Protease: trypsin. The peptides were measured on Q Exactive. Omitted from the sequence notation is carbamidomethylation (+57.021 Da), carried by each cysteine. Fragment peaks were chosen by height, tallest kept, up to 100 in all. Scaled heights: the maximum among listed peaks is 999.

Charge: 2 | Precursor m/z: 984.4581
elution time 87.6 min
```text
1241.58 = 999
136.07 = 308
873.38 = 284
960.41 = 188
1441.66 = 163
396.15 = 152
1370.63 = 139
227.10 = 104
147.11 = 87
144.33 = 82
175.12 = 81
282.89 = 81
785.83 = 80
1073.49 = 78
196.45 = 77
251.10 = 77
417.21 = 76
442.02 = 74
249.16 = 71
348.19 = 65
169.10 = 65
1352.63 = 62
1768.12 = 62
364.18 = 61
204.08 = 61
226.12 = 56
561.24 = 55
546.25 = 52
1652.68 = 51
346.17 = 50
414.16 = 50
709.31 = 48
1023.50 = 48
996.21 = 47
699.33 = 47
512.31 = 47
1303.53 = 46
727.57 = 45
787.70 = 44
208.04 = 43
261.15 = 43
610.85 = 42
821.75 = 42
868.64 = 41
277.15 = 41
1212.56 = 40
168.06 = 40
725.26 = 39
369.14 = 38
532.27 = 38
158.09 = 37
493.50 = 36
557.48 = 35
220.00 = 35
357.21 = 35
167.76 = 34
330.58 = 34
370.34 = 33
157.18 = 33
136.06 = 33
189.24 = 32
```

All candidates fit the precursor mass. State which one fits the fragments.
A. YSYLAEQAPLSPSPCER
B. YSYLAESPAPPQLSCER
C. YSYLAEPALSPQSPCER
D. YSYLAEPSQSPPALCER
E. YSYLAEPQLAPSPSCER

C. Matched fragment ions of the b and y series: 7 for A, 6 for B, 10 for C, 6 for D and 6 for E.

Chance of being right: 99%
Assigned peaks: {"1241.58": "y11", "136.07": "immonium Y", "873.38": "y7", "960.41": "y8", "1441.66": "y13", "396.15": "b3-H2O", "1370.63": "y12", "227.10": "EP internal", "175.12": "y1", "1073.49": "y9", "251.10": "b2", "249.16": "YL-CO internal", "348.19": "YLA internal", "169.10": "PA internal", "1352.63": "y12-H2O", "364.18": "SYL internal", "226.12": "PQ internal", "561.24": "y4", "346.17": "SYL-H2O internal", "414.16": "b3", "709.31": "b6-H2O", "277.15": "YL internal", "158.09": "y1-NH3"}